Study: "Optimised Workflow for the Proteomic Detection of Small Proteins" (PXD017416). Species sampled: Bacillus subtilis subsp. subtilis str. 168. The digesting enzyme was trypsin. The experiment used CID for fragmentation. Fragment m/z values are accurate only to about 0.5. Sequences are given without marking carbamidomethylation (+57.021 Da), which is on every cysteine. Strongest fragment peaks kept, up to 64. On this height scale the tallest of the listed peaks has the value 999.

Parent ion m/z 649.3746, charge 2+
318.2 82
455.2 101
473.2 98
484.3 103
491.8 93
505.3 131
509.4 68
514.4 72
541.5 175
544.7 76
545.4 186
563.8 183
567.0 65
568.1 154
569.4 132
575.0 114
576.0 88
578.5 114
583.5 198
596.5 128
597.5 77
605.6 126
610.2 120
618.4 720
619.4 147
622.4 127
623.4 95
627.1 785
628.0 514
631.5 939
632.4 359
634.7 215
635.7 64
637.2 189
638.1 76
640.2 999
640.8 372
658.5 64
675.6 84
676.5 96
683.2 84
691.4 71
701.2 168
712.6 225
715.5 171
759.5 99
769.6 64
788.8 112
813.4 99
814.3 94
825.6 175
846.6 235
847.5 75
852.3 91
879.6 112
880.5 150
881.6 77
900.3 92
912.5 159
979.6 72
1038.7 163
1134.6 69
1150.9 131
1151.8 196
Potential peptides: {"(carb)-VDQSLEPLLLK": "80%"}
Annotation:
* 473.2 = b4
* 569.4 = b5-NH3 or y10-H2O^2
* 578.5 = y10^2
* 583.5 = y5
* 640.2 = p-H2O^2
* 712.6 = y6
* 715.5 = b6
* 825.6 = y7
* 912.5 = y8
* 1038.7 = b9
* 1134.6 = b10-NH3
* 1151.8 = b10